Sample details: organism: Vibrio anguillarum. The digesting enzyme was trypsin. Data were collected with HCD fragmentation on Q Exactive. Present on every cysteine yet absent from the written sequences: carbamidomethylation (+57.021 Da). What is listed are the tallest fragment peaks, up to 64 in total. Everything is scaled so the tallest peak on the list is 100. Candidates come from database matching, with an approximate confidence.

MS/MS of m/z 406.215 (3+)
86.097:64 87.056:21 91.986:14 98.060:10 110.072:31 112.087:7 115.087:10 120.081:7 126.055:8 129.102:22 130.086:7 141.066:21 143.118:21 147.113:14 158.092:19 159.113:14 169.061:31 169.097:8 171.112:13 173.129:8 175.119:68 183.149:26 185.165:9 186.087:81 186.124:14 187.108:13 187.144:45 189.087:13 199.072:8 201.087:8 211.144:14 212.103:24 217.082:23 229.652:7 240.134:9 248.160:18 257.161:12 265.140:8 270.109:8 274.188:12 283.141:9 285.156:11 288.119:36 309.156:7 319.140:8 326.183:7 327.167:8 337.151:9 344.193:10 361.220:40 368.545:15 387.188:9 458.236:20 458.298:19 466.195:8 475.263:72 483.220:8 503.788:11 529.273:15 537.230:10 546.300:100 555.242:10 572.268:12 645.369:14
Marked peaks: 175.119 = y1, 274.188 = y2, 361.220 = y3, 475.263 = y4, 546.300 = y5, 645.369 = y6, 186.087 = b2, 285.156 = b3, 572.268 = b6, 344.193 = y3-NH3, 458.236 = y4-NH3, 529.273 = y5-NH3, 265.140 = y5-NH3^2, 169.061 = b2-NH3, 483.220 = b5-H2O, 555.242 = b6-NH3, 158.092 = a2, 257.161 = a3, 143.118 = int AV-CO, 159.113 = int VS-CO, 169.097 = int VS-H2O, 171.112 = int AV, 187.108 = int VS, 189.087 = int SE-CO, 199.072 = int SE-H2O, 201.087 = int EA, 217.082 = int SE, 270.109 = int SEA-H2O, 288.119 = int SEA, 387.188 = int VSEA, 87.056 = N immonium, 112.087 = R-NH3 immonium
Proposed sequence: ANVSEAVANSVR 0.99
Chemical formula: C49H85N17O19
Monoisotopic mass: 1215.6208 Da
Explained intensity: 60%
Bonds covered: 8 of 11
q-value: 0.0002
Observed mass: 1215.623 Da